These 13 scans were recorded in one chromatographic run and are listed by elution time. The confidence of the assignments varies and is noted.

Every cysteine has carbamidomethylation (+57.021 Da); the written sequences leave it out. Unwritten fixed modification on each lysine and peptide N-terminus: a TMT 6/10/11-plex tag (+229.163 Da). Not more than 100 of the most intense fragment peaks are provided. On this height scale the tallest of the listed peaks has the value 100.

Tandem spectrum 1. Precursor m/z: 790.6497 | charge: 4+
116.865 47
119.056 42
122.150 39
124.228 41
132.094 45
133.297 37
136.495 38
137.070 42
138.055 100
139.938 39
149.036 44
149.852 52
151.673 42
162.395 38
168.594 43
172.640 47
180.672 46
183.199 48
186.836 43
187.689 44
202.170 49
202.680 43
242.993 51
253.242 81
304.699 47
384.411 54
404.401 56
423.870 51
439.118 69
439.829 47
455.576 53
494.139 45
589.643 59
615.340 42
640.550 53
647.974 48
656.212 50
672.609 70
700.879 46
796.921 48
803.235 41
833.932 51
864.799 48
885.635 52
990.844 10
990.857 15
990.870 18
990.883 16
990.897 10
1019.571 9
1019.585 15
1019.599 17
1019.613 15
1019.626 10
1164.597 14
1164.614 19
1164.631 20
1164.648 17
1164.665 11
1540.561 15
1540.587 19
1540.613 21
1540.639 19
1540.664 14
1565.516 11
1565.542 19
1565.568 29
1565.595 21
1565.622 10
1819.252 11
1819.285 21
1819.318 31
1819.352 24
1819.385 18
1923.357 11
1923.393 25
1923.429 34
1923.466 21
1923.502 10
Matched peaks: nothing assigned
Putative peptide: none found

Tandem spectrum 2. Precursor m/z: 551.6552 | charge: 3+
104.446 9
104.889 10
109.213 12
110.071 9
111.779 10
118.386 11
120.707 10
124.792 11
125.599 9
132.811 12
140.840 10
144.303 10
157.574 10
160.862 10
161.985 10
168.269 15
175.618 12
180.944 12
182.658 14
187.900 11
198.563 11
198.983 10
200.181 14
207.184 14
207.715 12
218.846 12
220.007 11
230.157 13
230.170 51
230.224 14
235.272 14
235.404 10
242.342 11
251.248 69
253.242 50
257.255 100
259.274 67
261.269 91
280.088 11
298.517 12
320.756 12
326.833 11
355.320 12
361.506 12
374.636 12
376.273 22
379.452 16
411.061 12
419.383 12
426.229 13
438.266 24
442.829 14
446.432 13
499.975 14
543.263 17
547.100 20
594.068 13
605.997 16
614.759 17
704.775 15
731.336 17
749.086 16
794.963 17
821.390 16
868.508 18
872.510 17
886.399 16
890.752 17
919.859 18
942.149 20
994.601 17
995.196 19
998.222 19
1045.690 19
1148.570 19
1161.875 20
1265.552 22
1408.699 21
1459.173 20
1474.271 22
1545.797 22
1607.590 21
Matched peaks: nothing assigned
Putative peptide: not identified

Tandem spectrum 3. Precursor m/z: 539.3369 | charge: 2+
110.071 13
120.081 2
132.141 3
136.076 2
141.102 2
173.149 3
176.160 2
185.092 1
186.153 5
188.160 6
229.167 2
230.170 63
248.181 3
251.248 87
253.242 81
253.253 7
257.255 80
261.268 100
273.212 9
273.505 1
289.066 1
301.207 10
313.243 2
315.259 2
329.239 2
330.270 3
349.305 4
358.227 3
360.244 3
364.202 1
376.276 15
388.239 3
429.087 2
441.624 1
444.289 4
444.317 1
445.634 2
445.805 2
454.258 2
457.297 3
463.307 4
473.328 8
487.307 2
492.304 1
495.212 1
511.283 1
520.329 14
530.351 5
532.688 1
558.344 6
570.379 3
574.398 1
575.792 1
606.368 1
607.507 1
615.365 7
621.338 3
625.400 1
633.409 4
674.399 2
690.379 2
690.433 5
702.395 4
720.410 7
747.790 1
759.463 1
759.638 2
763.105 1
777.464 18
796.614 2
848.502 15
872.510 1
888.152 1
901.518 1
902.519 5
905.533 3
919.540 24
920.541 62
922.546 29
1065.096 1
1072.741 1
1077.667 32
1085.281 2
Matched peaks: nothing assigned
Putative peptide: unknown

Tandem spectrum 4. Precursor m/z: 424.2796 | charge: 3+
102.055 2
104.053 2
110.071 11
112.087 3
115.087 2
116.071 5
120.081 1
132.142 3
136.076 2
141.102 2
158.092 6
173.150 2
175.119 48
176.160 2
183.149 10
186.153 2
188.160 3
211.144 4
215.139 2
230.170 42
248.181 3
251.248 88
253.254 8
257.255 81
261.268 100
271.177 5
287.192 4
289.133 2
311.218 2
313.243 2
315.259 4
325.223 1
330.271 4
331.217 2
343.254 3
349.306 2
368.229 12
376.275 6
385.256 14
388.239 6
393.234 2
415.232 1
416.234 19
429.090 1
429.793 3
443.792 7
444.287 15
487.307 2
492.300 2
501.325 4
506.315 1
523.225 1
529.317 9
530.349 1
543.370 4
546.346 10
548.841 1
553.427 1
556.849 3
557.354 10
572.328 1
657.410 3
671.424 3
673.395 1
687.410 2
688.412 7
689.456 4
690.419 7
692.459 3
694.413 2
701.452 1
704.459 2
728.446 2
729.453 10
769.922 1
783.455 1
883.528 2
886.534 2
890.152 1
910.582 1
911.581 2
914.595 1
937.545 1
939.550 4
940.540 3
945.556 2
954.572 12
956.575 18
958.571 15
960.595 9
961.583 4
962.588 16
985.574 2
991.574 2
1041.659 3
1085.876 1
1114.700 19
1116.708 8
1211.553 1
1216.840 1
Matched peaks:
175.119 y1
230.170 tag ion
416.234 b2
385.256 y3
368.229 y3-NH3
529.317 b3
443.792 b4 2+
158.092 y1-NH3
388.239 a2
271.177 y2-NH3
287.192 b1
501.325 a3
112.087 imm R-NH3
102.055 imm E
Putative peptide: GELKPLR
Estimated probability: 50%

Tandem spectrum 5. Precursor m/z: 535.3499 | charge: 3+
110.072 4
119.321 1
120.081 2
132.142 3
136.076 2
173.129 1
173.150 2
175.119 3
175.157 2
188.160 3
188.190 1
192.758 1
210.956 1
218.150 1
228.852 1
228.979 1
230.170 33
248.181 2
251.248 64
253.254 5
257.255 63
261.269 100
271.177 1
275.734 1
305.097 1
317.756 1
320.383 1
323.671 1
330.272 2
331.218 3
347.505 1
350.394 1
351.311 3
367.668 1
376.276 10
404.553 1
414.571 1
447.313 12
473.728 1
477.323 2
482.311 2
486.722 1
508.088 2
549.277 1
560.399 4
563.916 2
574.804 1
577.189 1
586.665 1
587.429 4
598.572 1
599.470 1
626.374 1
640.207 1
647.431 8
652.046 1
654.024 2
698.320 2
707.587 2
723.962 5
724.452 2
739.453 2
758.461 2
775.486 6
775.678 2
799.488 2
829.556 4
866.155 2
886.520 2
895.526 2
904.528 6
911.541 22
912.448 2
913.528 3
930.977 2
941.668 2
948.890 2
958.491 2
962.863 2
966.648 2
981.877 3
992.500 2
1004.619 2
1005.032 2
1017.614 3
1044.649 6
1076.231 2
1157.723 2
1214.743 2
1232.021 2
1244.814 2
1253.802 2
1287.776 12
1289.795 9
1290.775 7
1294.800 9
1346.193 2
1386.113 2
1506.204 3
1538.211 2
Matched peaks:
230.170 tag ion
447.313 y2
376.276 y1
647.431 y4
904.528 y6
1044.649 b5
775.486 y5
829.556 b3
587.429 b1
560.399 y3
1017.614 y7
886.520 y6-H2O
1157.723 b6
758.461 y5-NH3
Putative peptide: KIEQSIAK
Estimated probability: 90%

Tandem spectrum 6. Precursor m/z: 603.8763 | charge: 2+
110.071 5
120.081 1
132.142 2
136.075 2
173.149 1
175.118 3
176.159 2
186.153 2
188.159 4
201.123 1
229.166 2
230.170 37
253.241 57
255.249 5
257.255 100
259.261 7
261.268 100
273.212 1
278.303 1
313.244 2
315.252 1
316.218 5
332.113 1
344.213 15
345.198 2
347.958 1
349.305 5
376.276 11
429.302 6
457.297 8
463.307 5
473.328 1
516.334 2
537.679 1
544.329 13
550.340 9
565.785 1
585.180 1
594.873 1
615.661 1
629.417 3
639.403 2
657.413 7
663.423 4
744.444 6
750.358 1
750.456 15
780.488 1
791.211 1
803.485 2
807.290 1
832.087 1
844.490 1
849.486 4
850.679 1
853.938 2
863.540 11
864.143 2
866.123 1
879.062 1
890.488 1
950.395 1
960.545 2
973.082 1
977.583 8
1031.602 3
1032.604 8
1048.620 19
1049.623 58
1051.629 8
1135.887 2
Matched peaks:
230.170 tag ion
750.456 y5
344.213 b1
544.329 b3
376.276 y1
863.540 y6
550.340 y3
457.297 b2
657.413 b4
744.444 b5
429.302 a2
316.218 a1
463.307 y2
663.423 y4
629.417 a4
639.403 b4-H2O
516.334 a3
594.873 p-H2O 2+
Putative peptide: NLSLSSK
Estimated probability: 90%

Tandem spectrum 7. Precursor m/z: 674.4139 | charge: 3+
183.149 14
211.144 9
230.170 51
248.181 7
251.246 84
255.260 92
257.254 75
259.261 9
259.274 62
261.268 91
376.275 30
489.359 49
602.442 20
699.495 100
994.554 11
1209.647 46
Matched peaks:
699.495 y4
230.170 tag ion
489.359 y2
1209.647 b6
376.275 y1
602.442 y3
994.554 b4
Putative peptide: KYEDTNIPILK
Estimated probability: 98%

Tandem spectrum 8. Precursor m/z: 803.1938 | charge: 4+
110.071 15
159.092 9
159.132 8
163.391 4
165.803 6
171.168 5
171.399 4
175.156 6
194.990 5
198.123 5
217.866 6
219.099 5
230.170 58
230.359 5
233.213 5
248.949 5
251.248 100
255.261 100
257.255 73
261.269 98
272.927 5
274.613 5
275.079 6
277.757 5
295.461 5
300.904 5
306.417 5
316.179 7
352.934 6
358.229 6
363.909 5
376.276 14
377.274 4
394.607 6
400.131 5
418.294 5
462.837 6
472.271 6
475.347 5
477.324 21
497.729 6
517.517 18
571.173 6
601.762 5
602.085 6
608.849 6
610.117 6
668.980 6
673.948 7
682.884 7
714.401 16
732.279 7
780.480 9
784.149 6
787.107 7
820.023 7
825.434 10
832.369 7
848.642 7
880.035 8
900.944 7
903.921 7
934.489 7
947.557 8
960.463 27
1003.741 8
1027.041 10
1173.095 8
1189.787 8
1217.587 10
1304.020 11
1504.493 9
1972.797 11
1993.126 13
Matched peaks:
230.170 tag ion
960.463 b6
477.324 y2
714.401 b4
376.276 y1
159.092 imm W
947.557 y6
472.271 b2
358.229 b1
Putative peptide: QNLEMDWSDKKEALEIDTK
Estimated probability: 90%

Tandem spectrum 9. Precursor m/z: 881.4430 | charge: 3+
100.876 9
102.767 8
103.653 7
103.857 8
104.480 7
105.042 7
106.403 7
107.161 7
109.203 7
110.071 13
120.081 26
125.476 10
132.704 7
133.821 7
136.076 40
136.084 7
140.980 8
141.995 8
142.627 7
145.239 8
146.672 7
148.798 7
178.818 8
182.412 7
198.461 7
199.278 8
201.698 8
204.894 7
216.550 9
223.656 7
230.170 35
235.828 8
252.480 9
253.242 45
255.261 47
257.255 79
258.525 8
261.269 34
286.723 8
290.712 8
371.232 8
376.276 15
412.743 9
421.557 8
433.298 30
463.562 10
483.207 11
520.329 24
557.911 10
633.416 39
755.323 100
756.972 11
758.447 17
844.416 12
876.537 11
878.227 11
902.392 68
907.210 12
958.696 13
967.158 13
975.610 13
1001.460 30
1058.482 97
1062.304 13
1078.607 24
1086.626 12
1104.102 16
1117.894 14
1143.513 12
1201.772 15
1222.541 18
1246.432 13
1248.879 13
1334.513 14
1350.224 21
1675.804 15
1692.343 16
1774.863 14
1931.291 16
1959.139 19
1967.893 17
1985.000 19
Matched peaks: nothing assigned
Putative peptide: not identified

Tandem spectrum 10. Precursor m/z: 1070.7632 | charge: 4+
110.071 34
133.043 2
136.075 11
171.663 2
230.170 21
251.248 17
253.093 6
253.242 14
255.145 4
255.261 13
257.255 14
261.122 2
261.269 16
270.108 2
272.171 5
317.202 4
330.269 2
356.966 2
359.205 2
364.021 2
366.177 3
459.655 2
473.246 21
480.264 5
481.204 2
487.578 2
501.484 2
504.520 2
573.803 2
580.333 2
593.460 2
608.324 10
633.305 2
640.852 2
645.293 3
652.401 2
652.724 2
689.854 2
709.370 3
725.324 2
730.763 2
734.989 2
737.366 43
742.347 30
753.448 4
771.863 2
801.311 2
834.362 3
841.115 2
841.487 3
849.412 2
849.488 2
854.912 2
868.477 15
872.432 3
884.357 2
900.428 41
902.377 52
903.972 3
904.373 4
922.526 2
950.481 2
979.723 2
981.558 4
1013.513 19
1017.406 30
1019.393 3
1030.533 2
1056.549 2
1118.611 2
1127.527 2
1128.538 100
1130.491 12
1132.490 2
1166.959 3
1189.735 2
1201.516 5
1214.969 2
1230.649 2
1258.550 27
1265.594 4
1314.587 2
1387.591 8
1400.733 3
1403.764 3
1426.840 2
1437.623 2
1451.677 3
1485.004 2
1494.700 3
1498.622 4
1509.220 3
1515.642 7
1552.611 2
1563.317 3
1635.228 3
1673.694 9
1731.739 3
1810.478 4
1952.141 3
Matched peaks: nothing assigned
Putative peptide: unassigned

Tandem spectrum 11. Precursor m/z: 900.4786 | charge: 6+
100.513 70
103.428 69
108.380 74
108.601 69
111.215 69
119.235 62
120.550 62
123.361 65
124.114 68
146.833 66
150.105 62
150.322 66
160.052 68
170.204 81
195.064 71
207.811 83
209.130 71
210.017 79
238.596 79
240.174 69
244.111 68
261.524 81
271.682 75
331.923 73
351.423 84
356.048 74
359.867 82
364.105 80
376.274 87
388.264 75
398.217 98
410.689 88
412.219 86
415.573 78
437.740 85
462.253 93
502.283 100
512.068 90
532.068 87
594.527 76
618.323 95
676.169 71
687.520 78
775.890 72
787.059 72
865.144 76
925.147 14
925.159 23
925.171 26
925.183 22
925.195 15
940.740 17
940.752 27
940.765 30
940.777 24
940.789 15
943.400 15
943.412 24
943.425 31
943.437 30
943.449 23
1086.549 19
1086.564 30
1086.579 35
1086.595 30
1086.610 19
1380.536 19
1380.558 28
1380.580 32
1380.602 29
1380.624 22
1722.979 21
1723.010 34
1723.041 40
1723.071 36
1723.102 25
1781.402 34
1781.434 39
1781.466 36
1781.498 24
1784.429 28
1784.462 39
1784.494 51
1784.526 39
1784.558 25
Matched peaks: nothing assigned
Putative peptide: not identified

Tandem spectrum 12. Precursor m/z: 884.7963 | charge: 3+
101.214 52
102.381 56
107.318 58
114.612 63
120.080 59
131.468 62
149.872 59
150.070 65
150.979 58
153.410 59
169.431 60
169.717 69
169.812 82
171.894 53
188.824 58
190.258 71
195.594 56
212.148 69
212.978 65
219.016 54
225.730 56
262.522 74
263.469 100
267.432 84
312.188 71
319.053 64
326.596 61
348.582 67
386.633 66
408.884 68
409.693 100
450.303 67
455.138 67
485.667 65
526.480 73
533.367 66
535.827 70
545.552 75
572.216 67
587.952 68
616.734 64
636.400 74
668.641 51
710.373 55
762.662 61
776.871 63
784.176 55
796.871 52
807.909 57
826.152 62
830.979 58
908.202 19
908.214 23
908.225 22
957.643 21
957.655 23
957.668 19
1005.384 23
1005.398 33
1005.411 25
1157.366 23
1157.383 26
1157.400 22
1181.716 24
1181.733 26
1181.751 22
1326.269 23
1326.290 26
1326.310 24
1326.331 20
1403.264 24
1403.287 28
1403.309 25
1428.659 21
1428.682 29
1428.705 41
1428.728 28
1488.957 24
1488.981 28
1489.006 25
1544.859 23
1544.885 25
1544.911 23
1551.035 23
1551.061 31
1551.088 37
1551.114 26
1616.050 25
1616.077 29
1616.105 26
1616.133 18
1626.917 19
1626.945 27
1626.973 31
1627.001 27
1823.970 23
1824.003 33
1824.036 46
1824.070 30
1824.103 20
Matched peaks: nothing assigned
Putative peptide: unassigned

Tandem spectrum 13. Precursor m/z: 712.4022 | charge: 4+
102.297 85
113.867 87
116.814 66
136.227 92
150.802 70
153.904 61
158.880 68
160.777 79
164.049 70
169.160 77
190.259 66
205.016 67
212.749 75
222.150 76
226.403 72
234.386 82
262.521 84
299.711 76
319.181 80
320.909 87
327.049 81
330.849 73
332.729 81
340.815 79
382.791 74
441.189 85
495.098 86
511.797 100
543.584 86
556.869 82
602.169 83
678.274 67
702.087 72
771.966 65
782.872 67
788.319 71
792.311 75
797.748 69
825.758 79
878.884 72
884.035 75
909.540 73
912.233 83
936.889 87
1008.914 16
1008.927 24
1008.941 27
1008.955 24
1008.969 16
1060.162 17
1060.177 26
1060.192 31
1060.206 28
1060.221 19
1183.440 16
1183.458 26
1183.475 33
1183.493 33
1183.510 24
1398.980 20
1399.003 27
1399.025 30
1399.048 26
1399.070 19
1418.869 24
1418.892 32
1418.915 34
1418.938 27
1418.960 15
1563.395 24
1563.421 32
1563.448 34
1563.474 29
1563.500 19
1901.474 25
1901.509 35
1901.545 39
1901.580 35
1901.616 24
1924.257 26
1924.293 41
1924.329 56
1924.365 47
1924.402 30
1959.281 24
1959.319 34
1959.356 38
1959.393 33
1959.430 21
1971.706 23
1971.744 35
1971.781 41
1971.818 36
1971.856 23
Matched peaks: nothing assigned
Putative peptide: unknown

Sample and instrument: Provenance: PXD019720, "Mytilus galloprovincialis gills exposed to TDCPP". Derived from Mytilus galloprovincialis. Sample details: run type: fraction series; material: gills; mixed conditions: control, solvent control (acetone) and TDCPP 10 µg/L at 7 and 28 days; extract: high pH reversed-phase peptide fraction; fraction: fraction 6. Peptides were produced with trypsin as the protease. Acquisition instrument: LTQ Orbitrap Elite.